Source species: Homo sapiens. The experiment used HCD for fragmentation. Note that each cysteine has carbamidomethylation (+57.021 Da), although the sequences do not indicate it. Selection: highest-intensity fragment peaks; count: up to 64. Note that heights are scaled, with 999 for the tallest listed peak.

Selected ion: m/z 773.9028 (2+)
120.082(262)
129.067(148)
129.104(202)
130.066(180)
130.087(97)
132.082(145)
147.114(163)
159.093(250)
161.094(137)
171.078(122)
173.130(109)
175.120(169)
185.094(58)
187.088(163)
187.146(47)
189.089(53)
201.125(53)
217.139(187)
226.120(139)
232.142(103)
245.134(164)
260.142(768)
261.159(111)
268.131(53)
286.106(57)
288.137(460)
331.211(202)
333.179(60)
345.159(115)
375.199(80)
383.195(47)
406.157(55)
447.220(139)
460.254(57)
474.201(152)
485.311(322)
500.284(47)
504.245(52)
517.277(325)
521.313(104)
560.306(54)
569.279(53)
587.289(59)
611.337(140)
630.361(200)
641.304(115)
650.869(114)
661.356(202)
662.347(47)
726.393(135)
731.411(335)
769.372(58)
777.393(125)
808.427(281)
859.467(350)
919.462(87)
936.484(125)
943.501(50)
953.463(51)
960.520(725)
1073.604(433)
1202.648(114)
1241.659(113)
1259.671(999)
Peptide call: TWGELTQTLGEVGR
Conf.: near certain
Formula: C67H107N19O23 | Calculated monoisotopic mass: 1545.7787 Da | Precursor error: +8.0 ppm | Cleavages seen: 12 of 13 | Protein: Retinoic acid early transcript 1E (RAET1E, Q8TD07) | Location: 86-99 | Organism: Homo sapiens | Measured neutral mass: 1545.791 Da
Fragment annotation: W immonium 159.09 | y(1) 175.12 | y(2) 232.14 | a(2) 260.14 | b(2) 288.14 | y(3) 331.21 | b(3) 345.16 | y(4) 460.25 | b(4) 474.20 | y(5) 517.28 | b(5)-H2O 569.28 | b(5) 587.29 | y(6) 630.36 | y(7) 731.41 | y(8) 859.47 | y(9)-NH3 943.50 | y(9) 960.52 | y(10) 1073.60 | y(11) 1202.65 | y(12)-H2O 1241.66 | y(12) 1259.67